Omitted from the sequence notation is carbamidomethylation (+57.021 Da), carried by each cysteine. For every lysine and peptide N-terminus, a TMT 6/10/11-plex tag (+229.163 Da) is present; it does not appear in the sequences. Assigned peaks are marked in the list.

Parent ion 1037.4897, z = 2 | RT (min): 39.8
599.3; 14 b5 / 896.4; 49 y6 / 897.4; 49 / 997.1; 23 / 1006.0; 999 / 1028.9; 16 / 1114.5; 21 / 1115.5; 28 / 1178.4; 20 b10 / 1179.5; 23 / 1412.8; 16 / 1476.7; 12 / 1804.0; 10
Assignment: PGGASPM(+15.99)GYDFWYQPR (confidence 60%); alternatively anything else (confidence 40%)

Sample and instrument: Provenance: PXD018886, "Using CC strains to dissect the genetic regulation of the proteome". Organism(s): Mus musculus. The sample: material: liver; strain: Collaborative Cross inbred strains (mixed); mixed: 10 Collaborative Cross mice of both sexes plus pooled reference channel. Digestion was done with trypsin. Fragmentation: CID; instrument: Orbitrap Fusion Lumos. MS2 resolution: low (0.5 m/z tolerance).